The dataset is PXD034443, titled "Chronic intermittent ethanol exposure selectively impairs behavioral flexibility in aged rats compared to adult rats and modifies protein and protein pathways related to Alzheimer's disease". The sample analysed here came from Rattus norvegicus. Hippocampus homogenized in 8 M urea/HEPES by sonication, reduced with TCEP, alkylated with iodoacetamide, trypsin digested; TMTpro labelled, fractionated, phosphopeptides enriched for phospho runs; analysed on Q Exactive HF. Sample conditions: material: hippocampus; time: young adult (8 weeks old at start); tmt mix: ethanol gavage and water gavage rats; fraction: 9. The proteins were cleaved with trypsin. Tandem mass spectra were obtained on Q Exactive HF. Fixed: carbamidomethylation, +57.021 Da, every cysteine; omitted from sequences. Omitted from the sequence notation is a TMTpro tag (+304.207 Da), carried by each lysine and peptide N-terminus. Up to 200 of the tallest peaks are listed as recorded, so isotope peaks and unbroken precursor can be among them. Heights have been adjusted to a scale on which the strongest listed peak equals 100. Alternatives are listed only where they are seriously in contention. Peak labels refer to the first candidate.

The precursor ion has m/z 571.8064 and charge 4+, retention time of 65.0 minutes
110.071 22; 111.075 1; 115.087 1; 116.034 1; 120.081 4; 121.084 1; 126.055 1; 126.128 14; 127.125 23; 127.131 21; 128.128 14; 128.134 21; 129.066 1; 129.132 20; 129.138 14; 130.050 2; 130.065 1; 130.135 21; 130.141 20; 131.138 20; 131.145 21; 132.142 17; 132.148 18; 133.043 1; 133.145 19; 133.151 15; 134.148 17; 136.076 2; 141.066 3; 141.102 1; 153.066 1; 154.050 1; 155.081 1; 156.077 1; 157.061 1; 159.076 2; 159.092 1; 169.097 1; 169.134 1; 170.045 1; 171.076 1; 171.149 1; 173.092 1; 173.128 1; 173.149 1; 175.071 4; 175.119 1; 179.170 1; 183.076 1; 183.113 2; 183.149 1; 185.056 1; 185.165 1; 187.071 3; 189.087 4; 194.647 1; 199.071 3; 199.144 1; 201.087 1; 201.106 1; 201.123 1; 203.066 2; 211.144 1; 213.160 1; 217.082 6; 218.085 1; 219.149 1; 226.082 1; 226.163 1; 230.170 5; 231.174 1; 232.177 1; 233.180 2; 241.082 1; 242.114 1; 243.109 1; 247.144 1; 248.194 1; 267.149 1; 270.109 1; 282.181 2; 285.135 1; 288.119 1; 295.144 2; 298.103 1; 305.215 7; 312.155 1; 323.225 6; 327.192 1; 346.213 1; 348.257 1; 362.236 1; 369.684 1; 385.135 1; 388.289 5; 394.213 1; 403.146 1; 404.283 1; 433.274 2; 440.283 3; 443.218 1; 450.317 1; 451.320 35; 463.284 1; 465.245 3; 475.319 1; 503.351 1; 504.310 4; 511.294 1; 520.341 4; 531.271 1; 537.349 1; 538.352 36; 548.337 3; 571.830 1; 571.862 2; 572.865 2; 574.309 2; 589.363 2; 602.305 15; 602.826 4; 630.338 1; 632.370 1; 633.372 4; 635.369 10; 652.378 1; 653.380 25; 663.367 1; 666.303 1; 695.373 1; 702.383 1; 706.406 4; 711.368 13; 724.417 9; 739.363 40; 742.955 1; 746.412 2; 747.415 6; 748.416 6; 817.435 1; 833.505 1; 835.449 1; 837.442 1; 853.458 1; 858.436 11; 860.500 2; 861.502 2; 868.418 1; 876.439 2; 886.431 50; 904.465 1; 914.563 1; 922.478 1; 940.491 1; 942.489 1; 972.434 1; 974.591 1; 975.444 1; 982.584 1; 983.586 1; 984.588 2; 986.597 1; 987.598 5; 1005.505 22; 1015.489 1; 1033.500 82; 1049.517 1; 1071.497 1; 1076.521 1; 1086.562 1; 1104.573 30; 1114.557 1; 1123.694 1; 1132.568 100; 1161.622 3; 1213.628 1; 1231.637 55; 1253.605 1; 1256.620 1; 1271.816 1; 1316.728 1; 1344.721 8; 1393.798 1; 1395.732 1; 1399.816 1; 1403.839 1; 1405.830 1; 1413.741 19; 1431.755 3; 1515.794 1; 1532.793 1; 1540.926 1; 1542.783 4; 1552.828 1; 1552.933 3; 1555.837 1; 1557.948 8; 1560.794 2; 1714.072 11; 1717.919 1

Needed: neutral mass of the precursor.
(m/z − 1.00728) × 4 = 2283.196 Da.

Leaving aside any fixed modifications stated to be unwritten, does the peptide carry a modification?
No, nothing to report.

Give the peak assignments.
immonium H (110.071); immonium H M+1 (111.075); immonium F (120.081); immonium F M+1 (121.084); tag reporter (126.128); tag reporter (127.125); tag reporter (127.131); tag reporter (128.128); tag reporter (128.134); tag reporter (129.132); tag reporter (129.138); tag reporter (130.135); tag reporter (130.141); tag reporter (131.138); tag reporter (131.145); tag reporter (132.142); tag reporter (132.148); immonium C(cam) (133.043); tag reporter (133.145); tag reporter (133.151); tag reporter (134.148); internal AD-CO (159.076); internal VV-CO (171.149); internal EA-CO (173.092); internal LS-CO (173.128); internal DS-CO (175.071); internal EA-H2O (183.076); internal LS-H2O (183.113); internal DS-H2O (185.056); internal VL-CO (185.165); internal AD (187.071); internal SE-CO (189.087); internal SE-H2O (199.071); internal VV (199.144); internal EA (201.087); internal LS (201.123); internal DS (203.066); internal VL (213.160); internal SE (217.082); internal SE M+1 (218.085); internal FV-CO (219.149); y_1²⁺ (226.163); internal FV (247.144); internal FF-CO (267.149); internal SEA-H2O (270.109); internal HF (285.135); internal SEA (288.119); internal FF (295.144); whole tag (305.215); y_3²⁺ (327.192); internal FVV (346.213); internal FFV (394.213); internal SEAD (403.146); y_1 (451.320); b_1 (465.245); y_2-H2O (520.341); internal HFFV (531.271); y_2 (538.352); a_2 (574.309); b_2 (602.305); y_3-H2O (635.369); y_3 (653.380); y_4-H2O (706.406); a_3 (711.368); y_4 (724.417); b_3 (739.363); y_5-H2O (835.449); y_5 (853.458); a_4 (858.436); b_4-H2O (868.418); b_4 (886.431); y_6-H2O (922.478); y_6 (940.491); a_5 (1005.505); b_5-H2O (1015.489); b_5 (1033.500); a_6 (1104.573); b_6-H2O (1114.557); b_6 (1132.568); b_7-H2O (1213.628); b_7 (1231.637); a_8 (1316.728); b_8 (1344.721); b_9-H2O (1413.741); b_9 (1431.755); a_10 (1532.793); b_10-H2O (1542.783); b_10 (1560.794)

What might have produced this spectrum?
* CHHFFVVLSEADSK, probability 99%

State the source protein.
ATP-dependent clpX-like chaperone, mitochondrial (Clpx, Q5U2U0), residues 130 to 143.

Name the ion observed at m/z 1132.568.
The signal at m/z 1132.568 is annotated b_6: the first 6 residues (CHHFFV), charge 1+.

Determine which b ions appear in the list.
b1, b2, b3, b4, b5, b6, b7, b8, b9 and b10.

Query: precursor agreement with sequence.
The m/z calculates to 571.8065, so the error is -0.1 ppm.